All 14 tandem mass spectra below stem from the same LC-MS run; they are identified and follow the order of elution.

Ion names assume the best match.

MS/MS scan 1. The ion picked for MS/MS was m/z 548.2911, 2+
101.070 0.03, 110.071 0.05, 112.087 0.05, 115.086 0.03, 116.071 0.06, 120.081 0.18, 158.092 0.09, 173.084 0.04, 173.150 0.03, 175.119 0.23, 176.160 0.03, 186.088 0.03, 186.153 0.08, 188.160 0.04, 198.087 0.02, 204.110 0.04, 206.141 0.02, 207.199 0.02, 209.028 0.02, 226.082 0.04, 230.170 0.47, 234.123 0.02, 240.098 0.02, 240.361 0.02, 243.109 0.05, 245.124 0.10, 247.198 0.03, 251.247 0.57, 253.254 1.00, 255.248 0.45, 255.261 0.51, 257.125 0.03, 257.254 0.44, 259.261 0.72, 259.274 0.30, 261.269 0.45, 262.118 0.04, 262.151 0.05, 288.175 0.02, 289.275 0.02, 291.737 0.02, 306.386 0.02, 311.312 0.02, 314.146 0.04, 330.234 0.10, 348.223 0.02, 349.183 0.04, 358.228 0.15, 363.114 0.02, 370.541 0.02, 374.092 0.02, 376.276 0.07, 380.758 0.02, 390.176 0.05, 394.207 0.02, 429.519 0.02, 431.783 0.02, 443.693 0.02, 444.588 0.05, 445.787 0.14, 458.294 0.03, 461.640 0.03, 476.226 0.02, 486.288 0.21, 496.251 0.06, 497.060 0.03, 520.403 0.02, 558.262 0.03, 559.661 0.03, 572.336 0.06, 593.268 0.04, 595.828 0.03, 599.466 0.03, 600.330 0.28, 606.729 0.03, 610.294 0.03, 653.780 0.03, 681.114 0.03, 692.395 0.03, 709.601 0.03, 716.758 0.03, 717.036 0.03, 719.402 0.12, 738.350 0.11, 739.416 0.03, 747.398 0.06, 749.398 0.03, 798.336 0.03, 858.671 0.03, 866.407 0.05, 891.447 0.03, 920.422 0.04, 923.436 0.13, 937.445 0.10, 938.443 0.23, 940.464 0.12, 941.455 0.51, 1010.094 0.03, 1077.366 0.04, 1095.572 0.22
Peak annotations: 175.119 is y_1 | 262.151 is y_2 | 349.183 is y_3 | 496.251 is y_4 | 610.294 is y_5 | 738.350 is y_6 | 358.228 is b_1 | 486.288 is b_2 | 600.330 is b_3 | 747.398 is b_4 | 158.092 is y_1-NH3 | 245.124 is y_2-NH3 | 593.268 is y_5-NH3 | 330.234 is a_1 | 458.294 is a_2 | 572.336 is a_3 | 719.402 is a_4 | 1095.572 is p | 101.070 is immonium Q | 112.087 is immonium R-NH3 | 120.081 is immonium F | 230.170 is intact tag
Candidate sequences:
- (tmt)-QQNFSSR 99%
Formula: C43[13C]4H75N14[15N]O15; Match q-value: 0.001; Protein match: Uncharacterized protein (MGAL_10B052987, A0A8B6D0G2); Protein positions: 24-30; Organism: Mytilus galloprovincialis

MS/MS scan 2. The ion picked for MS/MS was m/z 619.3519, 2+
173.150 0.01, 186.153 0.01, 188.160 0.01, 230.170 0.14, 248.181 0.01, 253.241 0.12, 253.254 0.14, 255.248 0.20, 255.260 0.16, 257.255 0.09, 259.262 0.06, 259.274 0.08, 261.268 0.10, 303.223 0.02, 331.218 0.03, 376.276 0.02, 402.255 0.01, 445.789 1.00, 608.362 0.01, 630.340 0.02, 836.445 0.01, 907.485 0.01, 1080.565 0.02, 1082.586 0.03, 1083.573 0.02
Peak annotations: 376.276 is y_1 | 608.362 is y_3 | 836.445 is y_6 | 907.485 is y_7 | 331.218 is b_1 | 402.255 is b_2 | 630.340 is b_5 | 303.223 is a_1 | 230.170 is intact tag
Candidate sequences:
- (tmt)-TAGGNTMK(tmt) 90%
Formula: C46[13C]8H94N12[15N]2O16S; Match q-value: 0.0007

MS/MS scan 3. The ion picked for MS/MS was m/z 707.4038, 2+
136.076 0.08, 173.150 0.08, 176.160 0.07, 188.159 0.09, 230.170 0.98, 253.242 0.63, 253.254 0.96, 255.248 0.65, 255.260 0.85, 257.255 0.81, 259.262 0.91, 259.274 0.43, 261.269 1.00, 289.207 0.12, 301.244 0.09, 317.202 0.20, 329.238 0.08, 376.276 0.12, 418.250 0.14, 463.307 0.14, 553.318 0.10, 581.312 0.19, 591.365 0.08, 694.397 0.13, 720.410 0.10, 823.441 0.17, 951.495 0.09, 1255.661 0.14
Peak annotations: 376.276 is y_1 | 463.307 is y_2 | 591.365 is y_3 | 720.410 is y_4 | 317.202 is b_1 | 418.250 is b_2 | 581.312 is b_3 | 694.397 is b_4 | 823.441 is b_5 | 951.495 is b_6 | 289.207 is a_1 | 553.318 is a_3 | 136.076 is immonium Y | 230.170 is intact tag
Candidate sequences:
- (tmt)-STYLEQSK(tmt) 99%
Formula: C57[13C]8H106N12[15N]2O20; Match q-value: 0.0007; Protein match: ADP-ribosylation factor related protein 1 (MGAL_10B007644, A0A8B6H261); Protein positions: 47-54; Organism: Mytilus galloprovincialis

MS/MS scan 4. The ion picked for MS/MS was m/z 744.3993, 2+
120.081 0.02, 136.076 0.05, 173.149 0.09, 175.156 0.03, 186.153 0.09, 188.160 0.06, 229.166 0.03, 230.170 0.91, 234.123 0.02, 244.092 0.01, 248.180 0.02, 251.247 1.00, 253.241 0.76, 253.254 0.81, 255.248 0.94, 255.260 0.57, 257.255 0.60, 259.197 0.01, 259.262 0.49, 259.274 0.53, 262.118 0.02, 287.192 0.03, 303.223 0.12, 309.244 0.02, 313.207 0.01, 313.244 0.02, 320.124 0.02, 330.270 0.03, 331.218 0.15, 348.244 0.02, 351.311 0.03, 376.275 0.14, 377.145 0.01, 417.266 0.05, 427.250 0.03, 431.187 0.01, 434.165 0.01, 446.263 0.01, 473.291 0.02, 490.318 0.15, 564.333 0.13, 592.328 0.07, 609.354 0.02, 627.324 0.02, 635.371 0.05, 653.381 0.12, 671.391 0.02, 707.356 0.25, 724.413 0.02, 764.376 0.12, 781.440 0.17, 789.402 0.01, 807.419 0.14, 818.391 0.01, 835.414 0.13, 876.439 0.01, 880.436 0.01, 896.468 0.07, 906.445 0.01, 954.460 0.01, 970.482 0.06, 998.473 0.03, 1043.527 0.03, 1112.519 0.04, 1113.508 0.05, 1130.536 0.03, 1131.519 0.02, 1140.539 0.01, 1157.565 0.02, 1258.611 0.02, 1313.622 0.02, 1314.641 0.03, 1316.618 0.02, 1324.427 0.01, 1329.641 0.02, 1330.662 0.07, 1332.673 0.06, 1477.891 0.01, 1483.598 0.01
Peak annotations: 376.275 is y_1 | 490.318 is y_2 | 653.381 is y_3 | 724.413 is y_4 | 781.440 is y_5 | 896.468 is y_6 | 1043.527 is y_7 | 331.218 is b_1 | 592.328 is b_3 | 707.356 is b_4 | 764.376 is b_5 | 835.414 is b_6 | 998.473 is b_7 | 1112.519 is b_8 | 473.291 is y_2-NH3 | 635.371 is y_3-H2O | 427.250 is b_2-H2O | 818.391 is b_6-NH3 | 303.223 is a_1 | 417.266 is a_2 | 564.333 is a_3 | 807.419 is a_6 | 970.482 is a_7 | 120.081 is immonium F | 136.076 is immonium Y | 230.170 is intact tag
Candidate sequences:
- (tmt)-TNFDGAYNK(tmt) 99%
Formula: C61[13C]8H104N14[15N]2O20; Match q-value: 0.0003

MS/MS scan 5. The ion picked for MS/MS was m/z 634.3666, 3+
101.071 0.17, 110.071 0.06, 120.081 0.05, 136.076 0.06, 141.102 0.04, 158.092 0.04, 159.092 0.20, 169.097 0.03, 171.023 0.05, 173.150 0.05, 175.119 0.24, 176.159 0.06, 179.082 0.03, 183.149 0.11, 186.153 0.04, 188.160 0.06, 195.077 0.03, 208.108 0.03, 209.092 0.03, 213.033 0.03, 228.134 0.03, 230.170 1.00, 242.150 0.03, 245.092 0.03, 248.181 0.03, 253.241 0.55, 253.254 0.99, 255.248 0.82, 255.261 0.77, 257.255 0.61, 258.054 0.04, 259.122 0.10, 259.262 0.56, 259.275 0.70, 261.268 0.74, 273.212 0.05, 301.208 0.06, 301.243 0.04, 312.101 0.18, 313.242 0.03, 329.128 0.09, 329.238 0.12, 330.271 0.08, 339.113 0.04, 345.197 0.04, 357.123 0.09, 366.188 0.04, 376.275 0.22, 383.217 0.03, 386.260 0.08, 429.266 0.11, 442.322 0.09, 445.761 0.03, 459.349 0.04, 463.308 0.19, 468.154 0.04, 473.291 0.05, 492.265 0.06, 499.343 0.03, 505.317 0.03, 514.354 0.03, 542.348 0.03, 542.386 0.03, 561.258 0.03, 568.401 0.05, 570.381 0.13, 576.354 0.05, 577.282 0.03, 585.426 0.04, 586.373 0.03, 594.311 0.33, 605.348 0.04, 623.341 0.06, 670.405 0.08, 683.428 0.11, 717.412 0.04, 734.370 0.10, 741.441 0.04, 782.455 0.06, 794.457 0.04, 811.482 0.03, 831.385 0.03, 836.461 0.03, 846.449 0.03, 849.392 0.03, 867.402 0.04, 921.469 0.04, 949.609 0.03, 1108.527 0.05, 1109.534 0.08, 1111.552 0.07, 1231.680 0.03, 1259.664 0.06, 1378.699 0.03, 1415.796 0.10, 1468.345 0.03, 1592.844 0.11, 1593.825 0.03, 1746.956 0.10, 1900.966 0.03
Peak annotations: 175.119 is y_1 | 561.258 is y_4 | 1231.680 is y_8 | 301.208 is b_1 | 429.266 is b_2 | 542.348 is b_3 | 670.405 is b_4 | 741.441 is b_5 | 158.092 is y_1-NH3 | 273.212 is a_1 | 514.354 is a_3 | 101.071 is immonium Q | 230.170 is intact tag
Candidate sequences:
- (tmt)-AQLQALK(tmt)EEQER 90%
Formula: C76[13C]8H143N21[15N]2O26; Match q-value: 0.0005; Protein match: Translation initiation factor 5B (MGAL_10B091535, A0A8B6DLN3); Protein positions: 381-392; Organism: Mytilus galloprovincialis

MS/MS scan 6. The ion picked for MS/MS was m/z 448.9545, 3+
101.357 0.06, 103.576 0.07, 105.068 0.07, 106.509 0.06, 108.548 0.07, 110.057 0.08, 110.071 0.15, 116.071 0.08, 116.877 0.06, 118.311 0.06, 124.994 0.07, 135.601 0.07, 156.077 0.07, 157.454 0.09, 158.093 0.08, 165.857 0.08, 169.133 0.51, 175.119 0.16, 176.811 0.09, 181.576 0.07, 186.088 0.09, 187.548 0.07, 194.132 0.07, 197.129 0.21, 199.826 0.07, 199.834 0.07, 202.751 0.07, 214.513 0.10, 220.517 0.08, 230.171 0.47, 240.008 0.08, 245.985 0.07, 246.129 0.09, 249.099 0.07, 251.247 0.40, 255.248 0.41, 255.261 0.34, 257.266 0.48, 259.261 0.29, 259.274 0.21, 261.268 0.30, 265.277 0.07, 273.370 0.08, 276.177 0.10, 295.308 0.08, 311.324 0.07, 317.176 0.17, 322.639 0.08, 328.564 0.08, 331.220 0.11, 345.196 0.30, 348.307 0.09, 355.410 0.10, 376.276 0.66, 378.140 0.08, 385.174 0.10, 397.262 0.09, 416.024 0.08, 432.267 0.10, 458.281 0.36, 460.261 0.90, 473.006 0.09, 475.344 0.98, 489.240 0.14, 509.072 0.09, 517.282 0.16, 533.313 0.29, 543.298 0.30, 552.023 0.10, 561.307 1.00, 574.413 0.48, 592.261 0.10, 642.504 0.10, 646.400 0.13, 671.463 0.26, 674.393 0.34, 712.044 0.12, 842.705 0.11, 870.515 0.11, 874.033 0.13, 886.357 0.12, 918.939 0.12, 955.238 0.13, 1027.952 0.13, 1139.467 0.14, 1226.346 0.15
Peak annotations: 376.276 is y_1 | 475.344 is y_2 | 574.413 is y_3 | 671.463 is y_4 | 331.220 is b_1 | 460.261 is b_2 | 561.307 is b_3 | 674.393 is b_4 | 870.515 is b_6 | 543.298 is b_3-H2O | 432.267 is a_2 | 533.313 is a_3 | 646.400 is a_4 | 230.171 is intact tag
Candidate sequences:
- (tmt)-TETIPVVK(tmt) 99%
Formula: C56[13C]8H111N11[15N]2O17; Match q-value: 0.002; Protein match: Hemicentin (MGAL_10B047027, A0A8B6FU41); Protein positions: 2689-2696; Organism: Mytilus galloprovincialis

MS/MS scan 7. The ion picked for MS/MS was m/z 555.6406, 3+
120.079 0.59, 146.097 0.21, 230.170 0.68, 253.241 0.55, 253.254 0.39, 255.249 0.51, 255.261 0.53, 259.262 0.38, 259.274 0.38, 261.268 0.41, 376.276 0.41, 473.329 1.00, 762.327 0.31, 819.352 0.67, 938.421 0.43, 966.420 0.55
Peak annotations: 376.276 is y_1 | 473.329 is y_2 | 762.327 is b_5 | 819.352 is b_6 | 966.420 is b_7 | 938.421 is a_7 | 120.079 is immonium F | 230.170 is intact tag
Candidate sequences:
- (tmt)-EGC(cam)GEGFIIPK(tmt) 99%
Formula: C69[13C]8H123N15[15N]2O21S; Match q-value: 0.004

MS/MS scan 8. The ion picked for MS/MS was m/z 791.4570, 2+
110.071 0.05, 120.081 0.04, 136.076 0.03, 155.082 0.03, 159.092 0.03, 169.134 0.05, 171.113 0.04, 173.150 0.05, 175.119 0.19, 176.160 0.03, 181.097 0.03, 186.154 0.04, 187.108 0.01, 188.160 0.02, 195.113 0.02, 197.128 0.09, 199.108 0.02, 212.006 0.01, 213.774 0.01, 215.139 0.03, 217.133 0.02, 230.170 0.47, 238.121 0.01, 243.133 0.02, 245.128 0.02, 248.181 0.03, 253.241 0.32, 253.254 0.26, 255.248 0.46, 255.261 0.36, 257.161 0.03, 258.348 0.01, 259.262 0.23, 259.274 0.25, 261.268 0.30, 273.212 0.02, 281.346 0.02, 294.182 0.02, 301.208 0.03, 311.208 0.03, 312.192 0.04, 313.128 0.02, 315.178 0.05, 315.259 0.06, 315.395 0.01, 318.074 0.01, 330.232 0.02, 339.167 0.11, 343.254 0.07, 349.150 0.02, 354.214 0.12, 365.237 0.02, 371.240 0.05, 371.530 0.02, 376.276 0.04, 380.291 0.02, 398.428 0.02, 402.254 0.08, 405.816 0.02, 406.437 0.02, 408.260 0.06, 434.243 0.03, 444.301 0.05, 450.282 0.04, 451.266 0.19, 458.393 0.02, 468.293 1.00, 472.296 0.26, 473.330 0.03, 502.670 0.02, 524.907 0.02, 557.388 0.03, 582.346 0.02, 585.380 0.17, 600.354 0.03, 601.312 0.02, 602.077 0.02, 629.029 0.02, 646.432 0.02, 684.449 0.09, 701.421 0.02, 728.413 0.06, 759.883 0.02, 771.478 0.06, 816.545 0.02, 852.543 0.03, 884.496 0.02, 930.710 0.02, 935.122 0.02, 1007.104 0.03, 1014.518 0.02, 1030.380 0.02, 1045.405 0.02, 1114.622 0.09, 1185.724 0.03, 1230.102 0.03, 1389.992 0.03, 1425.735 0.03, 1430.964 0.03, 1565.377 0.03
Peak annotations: 175.119 is y_1 | 371.240 is y_3 | 468.293 is y_4 | 343.254 is b_1 | 472.296 is b_2 | 585.380 is b_3 | 684.449 is b_4 | 771.478 is b_5 | 1114.622 is b_8 | 257.161 is y_2-NH3 | 354.214 is y_3-NH3 | 450.282 is y_4-H2O | 451.266 is y_4-NH3 | 852.543 is b_6-H2O | 315.259 is a_1 | 444.301 is a_2 | 557.388 is a_3 | 294.182 is internal PPV | 230.170 is intact tag
Candidate sequences:
- (tmt)-LEIVSVEDPPVR 99%
Formula: C68[13C]4H121N16[15N]O22; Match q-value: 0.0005; Protein match: Electron transfer flavoprotein subunit beta (MGAL_10B014513, A0A8B6FWX7); Protein positions: 315-326; Organism: Mytilus galloprovincialis

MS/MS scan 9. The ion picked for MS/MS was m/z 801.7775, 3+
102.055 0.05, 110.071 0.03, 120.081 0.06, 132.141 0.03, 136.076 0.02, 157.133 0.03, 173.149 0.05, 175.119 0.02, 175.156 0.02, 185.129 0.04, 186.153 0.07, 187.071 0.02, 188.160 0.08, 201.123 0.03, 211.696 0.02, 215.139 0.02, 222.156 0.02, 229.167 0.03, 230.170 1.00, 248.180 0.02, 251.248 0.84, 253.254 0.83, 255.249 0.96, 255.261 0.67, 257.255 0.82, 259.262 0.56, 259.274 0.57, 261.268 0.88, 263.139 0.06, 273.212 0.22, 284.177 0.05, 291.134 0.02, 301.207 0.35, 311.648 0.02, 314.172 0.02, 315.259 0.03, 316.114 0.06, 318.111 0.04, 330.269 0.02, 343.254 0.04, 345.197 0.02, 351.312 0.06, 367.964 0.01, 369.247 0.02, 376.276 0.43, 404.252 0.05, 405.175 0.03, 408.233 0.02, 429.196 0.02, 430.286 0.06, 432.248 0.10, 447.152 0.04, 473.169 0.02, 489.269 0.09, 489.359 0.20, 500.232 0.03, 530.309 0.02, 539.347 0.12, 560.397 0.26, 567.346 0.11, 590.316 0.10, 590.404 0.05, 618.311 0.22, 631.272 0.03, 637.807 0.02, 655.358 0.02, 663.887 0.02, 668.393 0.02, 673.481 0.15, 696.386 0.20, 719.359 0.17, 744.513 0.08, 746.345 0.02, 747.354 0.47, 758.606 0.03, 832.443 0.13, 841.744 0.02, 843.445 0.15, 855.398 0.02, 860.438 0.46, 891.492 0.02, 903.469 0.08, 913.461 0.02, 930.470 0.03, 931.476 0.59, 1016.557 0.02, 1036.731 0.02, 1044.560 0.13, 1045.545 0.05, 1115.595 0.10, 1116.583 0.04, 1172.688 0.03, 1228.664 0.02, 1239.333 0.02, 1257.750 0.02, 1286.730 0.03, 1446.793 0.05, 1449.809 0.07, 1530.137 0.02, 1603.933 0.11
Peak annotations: 376.276 is y_1 | 489.359 is y_2 | 590.404 is y_3 | 891.492 is y_6 | 343.254 is b_1 | 430.286 is b_2 | 567.346 is b_3 | 284.177 is b_3 2+ | 696.386 is b_4 | 843.445 is b_5 | 315.259 is a_1 | 539.347 is a_3 | 668.393 is a_4 | 102.055 is immonium E | 110.071 is immonium H | 120.081 is immonium F | 230.170 is intact tag
Candidate sequences:
- (tmt)-LSHEFLLQSDIGEDTIK(tmt) 90%
Formula: C102[13C]8H177N23[15N]2O34; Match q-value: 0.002; Protein match: Prolyl-tRNA synthetase (MGAL_10B062011, A0A8B6EXV2); Protein positions: 88-104; Organism: Mytilus galloprovincialis
Further peaks fit a co-eluting peptide: (tmt)-AMGEELAIAIK(tmt), 2+, precursor 802.48. Ions: 432.248 is b_2 | 489.269 is b_3 | 560.397 is y_3 | 618.311 is b_4 | 673.481 is y_4 | 744.513 is y_5 | 747.354 is b_5 | 860.438 is b_6 | 931.476 is b_7 | 1044.560 is b_8 | 1115.595 is b_9

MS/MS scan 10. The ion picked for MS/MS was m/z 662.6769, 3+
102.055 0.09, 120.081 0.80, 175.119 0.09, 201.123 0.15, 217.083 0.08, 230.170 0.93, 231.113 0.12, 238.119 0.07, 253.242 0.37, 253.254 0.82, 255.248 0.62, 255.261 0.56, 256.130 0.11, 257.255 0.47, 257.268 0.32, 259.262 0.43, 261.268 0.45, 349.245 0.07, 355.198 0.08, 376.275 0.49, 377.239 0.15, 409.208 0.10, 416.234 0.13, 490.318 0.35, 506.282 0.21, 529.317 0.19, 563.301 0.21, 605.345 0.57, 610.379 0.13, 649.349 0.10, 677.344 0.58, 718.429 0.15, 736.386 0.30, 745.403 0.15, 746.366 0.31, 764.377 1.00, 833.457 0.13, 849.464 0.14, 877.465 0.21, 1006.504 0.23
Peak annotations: 376.275 is y_1 | 490.318 is y_2 | 605.345 is y_3 | 718.429 is y_4 | 833.457 is y_5 | 377.239 is b_1 | 506.282 is b_2 | 563.301 is b_3 | 677.344 is b_4 | 764.377 is b_5 | 877.465 is b_6 | 1006.504 is b_7 | 746.366 is b_5-H2O | 349.245 is a_1 | 649.349 is a_4 | 736.386 is a_5 | 849.464 is a_6 | 201.123 is internal SL | 102.055 is immonium E | 120.081 is immonium F | 230.170 is intact tag
Candidate sequences:
- (tmt)-FEGNSLEFDIDNK(tmt) 99%
Formula: C83[13C]8H138N18[15N]2O29; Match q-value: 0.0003

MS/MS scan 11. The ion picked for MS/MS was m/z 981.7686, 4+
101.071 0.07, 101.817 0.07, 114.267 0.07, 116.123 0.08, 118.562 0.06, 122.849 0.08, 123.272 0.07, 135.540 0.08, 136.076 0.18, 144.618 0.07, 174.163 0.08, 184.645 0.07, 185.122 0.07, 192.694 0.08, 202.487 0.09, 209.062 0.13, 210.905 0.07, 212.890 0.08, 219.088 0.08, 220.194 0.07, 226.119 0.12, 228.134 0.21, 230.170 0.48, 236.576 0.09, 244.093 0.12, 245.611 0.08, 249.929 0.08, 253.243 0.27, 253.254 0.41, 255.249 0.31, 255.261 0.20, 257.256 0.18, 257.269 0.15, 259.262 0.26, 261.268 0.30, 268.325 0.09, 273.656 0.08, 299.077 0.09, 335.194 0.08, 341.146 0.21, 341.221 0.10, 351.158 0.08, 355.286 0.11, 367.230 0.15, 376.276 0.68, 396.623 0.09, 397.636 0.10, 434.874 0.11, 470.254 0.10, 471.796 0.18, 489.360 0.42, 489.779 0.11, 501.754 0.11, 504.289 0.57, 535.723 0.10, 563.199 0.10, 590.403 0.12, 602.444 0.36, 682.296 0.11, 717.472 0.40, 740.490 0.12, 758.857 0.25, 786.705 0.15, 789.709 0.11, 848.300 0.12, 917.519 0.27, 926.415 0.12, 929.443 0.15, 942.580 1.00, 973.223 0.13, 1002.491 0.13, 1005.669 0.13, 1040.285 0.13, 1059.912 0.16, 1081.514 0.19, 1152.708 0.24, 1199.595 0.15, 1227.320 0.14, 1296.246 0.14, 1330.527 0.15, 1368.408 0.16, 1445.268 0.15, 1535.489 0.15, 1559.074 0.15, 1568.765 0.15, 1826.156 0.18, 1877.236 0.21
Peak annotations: 376.276 is y_1 | 489.360 is y_2 | 602.444 is y_3 | 717.472 is y_4 | 942.580 is y_6 | 471.796 is y_6 2+ | 367.230 is b_1 | 504.289 is b_2 | 1002.491 is b_7 | 501.754 is b_7 2+ | 758.857 is b_12 2+ | 929.443 is b_15 2+ | 341.146 is internal PQD | 341.221 is internal LNL | 101.071 is immonium Q | 230.170 is intact tag
Candidate sequences:
- (tmt)-HHPNATDAQADENLNLLNTSASVEPLPQDLLK(tmt) 90%
Formula: C164[13C]8H277N45[15N]2O57; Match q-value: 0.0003; Protein match: DNA replication licensing factor MCM2 (MGAL_10B053818, A0A8B6EC17); Protein positions: 674-705; Organism: Mytilus galloprovincialis

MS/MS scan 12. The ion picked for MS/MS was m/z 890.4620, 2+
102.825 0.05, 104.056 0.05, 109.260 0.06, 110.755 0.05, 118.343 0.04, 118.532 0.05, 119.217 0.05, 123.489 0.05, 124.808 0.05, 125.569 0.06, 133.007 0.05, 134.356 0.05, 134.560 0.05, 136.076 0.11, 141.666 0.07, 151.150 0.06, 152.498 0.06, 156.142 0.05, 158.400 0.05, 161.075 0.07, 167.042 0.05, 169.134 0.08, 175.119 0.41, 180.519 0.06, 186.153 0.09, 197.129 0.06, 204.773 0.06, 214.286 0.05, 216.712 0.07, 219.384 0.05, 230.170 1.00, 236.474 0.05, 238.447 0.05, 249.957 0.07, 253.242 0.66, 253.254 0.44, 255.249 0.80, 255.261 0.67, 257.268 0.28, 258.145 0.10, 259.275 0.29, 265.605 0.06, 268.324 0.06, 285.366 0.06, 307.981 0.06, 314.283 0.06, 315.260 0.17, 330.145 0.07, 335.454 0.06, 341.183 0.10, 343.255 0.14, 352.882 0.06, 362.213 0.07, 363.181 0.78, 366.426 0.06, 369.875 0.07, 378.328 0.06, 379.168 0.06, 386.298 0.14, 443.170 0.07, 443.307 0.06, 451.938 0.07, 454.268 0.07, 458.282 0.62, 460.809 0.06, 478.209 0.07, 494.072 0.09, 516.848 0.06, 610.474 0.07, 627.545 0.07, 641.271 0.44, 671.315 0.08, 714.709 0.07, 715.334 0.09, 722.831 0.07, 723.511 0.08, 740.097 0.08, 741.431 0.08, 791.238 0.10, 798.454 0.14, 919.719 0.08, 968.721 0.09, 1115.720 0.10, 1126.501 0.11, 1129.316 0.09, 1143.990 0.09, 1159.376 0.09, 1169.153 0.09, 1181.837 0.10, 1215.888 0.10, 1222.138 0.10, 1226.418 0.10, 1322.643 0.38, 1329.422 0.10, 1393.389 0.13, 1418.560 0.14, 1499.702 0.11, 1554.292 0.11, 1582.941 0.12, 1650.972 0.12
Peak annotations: 175.119 is y_1 | 363.181 is y_3 | 478.209 is y_4 | 641.271 is y_5 | 1322.643 is y_12 | 343.255 is b_1 | 458.282 is b_2 | 741.431 is b_5 | 798.454 is b_6 | 315.260 is a_1 | 258.145 is internal SGL | 341.183 is internal PVSG | 454.268 is internal PVSGL | 136.076 is immonium Y | 230.170 is intact tag
Candidate sequences:
- (tmt)-IDPVSGLIDYDGMR 99%
Formula: C75[13C]4H127N18[15N]O25S; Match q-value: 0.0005; Protein match: Serine hydroxymethyltransferase (MGAL_10B048734, A0A8B6GKD8); Protein positions: 178-191; Organism: Mytilus galloprovincialis

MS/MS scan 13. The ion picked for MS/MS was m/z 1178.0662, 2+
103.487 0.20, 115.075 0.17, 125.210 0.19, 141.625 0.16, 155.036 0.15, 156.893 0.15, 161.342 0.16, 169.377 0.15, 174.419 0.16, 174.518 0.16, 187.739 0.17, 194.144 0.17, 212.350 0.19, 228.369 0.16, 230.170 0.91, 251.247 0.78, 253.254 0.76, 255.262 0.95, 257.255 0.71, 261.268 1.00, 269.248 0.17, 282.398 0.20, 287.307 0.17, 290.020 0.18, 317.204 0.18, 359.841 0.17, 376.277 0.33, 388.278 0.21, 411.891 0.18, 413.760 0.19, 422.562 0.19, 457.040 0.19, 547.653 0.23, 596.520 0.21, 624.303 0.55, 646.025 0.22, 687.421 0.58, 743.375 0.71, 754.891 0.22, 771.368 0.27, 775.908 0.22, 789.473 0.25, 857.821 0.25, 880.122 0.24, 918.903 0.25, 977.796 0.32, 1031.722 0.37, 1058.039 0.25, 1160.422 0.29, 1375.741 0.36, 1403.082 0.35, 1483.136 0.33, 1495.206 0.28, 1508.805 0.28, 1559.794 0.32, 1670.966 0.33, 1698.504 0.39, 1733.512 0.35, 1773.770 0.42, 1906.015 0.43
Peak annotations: 376.277 is y_1 | 687.421 is y_4 | 317.204 is b_1 | 624.303 is b_3 | 771.368 is b_4 | 743.375 is a_4 | 230.170 is intact tag
Candidate sequences:
- (tmt)-SFC(cam)FVEFEDYDPVDK(tmt) 90%
Formula: C103[13C]8H157N19[15N]2O33S; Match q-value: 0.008; Protein match: Heterogeneous nuclear ribonucleoprotein A1/A3 (MGAL_10B015944, A0A8B6D225); Protein positions: 171-185; Organism: Mytilus galloprovincialis

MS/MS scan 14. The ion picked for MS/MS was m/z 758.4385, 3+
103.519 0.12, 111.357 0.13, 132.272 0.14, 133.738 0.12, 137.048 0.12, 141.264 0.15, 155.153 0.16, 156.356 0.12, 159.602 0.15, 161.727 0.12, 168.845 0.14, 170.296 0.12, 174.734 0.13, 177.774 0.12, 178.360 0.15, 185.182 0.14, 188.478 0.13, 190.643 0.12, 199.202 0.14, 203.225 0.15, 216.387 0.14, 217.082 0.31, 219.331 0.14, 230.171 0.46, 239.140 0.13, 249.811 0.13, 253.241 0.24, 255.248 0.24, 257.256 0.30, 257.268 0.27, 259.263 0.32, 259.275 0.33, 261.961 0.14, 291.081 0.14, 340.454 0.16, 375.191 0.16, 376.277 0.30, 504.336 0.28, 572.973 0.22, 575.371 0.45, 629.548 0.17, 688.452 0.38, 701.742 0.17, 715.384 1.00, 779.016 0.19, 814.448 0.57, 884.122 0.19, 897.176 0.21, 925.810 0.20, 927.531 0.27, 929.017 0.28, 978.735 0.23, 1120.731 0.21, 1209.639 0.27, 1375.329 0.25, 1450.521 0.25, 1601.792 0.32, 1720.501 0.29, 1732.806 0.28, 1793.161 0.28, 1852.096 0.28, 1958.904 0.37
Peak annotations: 376.277 is y_1 | 504.336 is y_2 | 575.371 is y_3 | 688.452 is y_4 | 715.384 is b_4 | 814.448 is b_5 | 927.531 is b_6 | 230.171 is intact tag
Candidate sequences:
- (tmt)-EIQDVISETDLLLAQK(tmt) 90%
Formula: C95[13C]8H175N21[15N]2O33; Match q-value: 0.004; Protein match: Tektin (MGAL_10B089700, A0A8B6FPY5); Protein positions: 122-137; Organism: Mytilus galloprovincialis

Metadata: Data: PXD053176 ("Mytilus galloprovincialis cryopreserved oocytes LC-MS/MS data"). Organism of origin: Mytilus galloprovincialis. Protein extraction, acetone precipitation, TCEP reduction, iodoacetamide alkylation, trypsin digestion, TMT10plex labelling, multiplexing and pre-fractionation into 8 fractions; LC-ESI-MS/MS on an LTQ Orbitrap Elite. The proteins were cleaved with trypsin. Recorded on LTQ Orbitrap Elite.